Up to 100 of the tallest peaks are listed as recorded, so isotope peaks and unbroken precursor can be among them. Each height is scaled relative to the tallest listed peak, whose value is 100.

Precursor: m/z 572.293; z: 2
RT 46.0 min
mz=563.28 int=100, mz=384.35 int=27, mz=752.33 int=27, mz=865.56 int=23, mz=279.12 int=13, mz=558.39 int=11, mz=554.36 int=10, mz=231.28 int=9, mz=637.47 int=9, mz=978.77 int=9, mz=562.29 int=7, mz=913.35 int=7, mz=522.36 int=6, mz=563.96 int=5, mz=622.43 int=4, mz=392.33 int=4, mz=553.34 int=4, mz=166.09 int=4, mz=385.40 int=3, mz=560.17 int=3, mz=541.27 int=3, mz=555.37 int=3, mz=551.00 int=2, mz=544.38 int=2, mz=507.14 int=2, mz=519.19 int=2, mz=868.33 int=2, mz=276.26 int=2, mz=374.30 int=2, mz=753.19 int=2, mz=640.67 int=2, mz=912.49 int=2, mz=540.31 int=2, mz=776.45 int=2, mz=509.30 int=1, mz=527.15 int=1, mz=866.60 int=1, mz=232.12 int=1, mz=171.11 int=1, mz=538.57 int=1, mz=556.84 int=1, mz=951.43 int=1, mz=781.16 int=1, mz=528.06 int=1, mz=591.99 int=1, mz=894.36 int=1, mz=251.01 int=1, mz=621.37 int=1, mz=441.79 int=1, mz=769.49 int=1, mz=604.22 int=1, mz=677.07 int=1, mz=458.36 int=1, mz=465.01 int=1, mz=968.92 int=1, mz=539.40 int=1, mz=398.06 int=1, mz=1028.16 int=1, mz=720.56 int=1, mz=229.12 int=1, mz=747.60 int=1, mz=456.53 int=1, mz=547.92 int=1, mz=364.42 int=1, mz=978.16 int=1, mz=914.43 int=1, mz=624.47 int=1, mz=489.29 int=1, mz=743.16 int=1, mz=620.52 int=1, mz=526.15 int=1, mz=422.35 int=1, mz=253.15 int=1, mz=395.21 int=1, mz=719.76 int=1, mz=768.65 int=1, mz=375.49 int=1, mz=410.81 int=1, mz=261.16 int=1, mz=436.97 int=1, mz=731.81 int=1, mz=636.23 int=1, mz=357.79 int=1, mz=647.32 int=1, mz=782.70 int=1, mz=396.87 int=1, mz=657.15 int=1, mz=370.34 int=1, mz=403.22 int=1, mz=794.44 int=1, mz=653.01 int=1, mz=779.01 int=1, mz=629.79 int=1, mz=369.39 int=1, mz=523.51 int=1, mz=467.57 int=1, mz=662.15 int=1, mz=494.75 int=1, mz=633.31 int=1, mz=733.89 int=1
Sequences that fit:
  [+27.9949]-HLIDDFVTR (confidence 80%)
Peak annotations: 276.26 (y2), 522.36 (y4), 637.47 (y5), 752.33 (y6), 865.56 (y7), 978.77 (y8), 166.09 (b1), 279.12 (b2), 392.33 (b3), 507.14 (b4), 622.43 (b5), 868.33 (b7), 374.30 (b3-H2O), 563.28 (prec-H2O++), 375.49 (b3-H2O isotope), 523.51 (y4 isotope), 753.19 (y6 isotope), 866.60 (y7 isotope)

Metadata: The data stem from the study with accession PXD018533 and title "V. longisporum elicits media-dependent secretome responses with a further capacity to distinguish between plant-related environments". The sample derives from Verticillium longisporum. Sample details: strain: Vl43; material: culture supernatant (exoproteome); medium: simulated xylem medium; time: 4 days in test medium after 4 days pre-culture. Protease for the digest: trypsin. MS instrument: LTQ Orbitrap Velos | fragmentation: CID. Fragments were measured at unit resolution, so match them within 0.5 m/z.